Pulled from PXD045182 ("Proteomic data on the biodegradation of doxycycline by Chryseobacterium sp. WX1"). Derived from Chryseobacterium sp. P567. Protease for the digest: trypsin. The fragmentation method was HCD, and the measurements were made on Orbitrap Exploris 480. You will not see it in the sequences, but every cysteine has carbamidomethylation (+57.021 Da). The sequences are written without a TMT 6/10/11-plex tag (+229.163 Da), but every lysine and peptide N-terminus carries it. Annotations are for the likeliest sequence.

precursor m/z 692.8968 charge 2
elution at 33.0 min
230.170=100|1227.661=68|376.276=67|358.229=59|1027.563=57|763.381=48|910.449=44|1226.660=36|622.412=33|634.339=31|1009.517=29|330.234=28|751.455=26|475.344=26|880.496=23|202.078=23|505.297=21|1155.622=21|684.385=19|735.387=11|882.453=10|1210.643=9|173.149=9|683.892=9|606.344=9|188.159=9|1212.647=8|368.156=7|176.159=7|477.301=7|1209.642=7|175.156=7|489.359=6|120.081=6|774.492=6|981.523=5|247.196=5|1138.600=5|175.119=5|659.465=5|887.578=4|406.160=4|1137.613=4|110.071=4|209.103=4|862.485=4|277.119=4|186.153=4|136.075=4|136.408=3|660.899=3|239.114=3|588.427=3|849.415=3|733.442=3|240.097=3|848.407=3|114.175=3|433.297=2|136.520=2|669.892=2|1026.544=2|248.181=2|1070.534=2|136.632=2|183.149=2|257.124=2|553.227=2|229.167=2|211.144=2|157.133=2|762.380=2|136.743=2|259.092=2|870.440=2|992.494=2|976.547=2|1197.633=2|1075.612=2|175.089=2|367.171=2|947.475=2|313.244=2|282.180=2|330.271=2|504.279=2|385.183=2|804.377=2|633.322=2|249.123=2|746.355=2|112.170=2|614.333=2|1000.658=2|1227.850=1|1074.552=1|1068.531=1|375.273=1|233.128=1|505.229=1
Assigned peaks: y1 +K 376.276 | y2 +V 475.344 | y3 +F 622.412 | y4 +E 751.455 | y5 +E 880.496 | y6 +F 1027.563 | b1 +Q 358.229 | b2 +F 505.297 | b3 +E 634.339 | b4 +E 763.381 | b5 +F 910.449 | b6 +V 1009.517 | y4-H2O 733.442 | y5-H2O 862.485 | b4-NH3 746.355 | b6-NH3 992.494 | a1 330.234 | a2 477.301 | a3 606.344 | a4 735.387 | a5 882.453 | a6 981.523 | precursor-H2O++ 683.892 | precursor-NH3++ 684.385 | internal FE-CO 249.123 | internal EE 259.092 | internal FE 277.119 | internal FEE 406.160 | internal EEFV 505.229 | internal FEEF 553.227 | imm. F 120.081 | whole tag 230.170
Proposed peptides:
  QFEEFVK (99%)
Mods: only the fixed ones
Elemental formula: C60[13C]8H103N11[15N]2O17
Theoretical neutral mass: 1383.7804 Da
Explained intensity: 66%
Cleavages seen: 6 of 6
Observed mass: 1383.779 Da